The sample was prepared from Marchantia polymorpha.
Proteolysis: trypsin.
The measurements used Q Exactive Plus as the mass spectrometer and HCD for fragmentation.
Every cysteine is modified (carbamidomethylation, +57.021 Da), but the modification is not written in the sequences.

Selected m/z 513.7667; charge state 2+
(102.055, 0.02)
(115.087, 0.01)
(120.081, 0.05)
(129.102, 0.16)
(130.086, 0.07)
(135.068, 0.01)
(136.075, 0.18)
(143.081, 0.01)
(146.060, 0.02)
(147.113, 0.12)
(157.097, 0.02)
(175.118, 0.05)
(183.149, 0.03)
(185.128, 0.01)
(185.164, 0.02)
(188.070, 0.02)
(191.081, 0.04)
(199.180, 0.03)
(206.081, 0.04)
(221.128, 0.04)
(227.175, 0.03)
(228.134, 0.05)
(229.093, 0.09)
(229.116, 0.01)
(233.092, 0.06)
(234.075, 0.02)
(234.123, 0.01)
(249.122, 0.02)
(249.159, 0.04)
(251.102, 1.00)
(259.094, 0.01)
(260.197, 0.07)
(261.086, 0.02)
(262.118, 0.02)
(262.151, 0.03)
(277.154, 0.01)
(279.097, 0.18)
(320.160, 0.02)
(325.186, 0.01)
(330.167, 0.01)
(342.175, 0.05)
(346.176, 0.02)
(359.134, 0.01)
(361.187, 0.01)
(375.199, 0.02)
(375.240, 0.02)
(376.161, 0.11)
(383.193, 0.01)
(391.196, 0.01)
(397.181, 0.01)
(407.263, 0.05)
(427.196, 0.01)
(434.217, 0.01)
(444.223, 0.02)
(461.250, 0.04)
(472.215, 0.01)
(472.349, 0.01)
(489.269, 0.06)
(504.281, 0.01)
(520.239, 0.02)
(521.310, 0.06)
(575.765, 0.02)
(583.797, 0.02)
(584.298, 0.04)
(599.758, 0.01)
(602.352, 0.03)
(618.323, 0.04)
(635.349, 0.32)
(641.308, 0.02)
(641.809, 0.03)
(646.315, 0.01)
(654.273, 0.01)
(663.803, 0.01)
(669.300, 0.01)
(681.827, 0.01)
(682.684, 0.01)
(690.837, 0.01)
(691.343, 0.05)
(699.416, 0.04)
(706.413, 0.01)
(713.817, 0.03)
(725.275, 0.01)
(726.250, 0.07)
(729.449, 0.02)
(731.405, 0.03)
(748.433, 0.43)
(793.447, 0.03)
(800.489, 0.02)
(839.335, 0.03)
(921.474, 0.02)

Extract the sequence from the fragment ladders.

The precursor ion (m/z 513.7667, charge 2+) has a neutral mass of 1025.519 Da.

y ladder from the C-terminus, baseline water + proton = 19.018:
y1 147.113: +128.095 = K
y2 260.197: +113.084 = L/I
y3 407.263: +147.066 = F
y4 521.310: +114.047 = N
y5 635.349: +114.039 = N
y6 748.433: +113.084 = L/I
From the final y ion to the whole peptide (MH+): 278.09 = a gap, perhaps D + Y, or F + M, or M + M(+15.99)

Partial sequence: (278.09 Da)LNNFLK. Leu and Ile weigh the same, so both are written L.

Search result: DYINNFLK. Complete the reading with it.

Gap 278.09 -> DY (278.090)
The peptide's calculated mass is 1025.518 Da.

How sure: firm
Explained peaks: 120.081 -> immonium F, 129.102 -> y1-H2O, 130.086 -> y1-NH3, 136.075 -> immonium Y, 147.113 -> y1, 228.134 -> internal IN, 229.093 -> internal NN, 234.123 -> internal NF-CO, 249.159 -> internal YI-CO, 251.102 -> a2, 260.197 -> y2, 261.086 -> b2-H2O, 262.118 -> internal NF, 277.154 -> internal YI, 279.097 -> b2, 342.175 -> internal INN, 375.199 -> internal NFL, 376.161 -> internal NNF, 407.263 -> y3, 504.281 -> y4-NH3, 521.310 -> y4, 618.323 -> y5-NH3, 635.349 -> y5, 731.405 -> y6-NH3, 748.433 -> y6
Probably co-isolated: TFAAEEVSSM(+15.99)VLIK [z=3] - 249.122 -> b2, 320.160 -> b3, 391.196 -> b4, 472.349 -> y4, 520.239 -> b5, 706.413 -> y6, 793.447 -> y7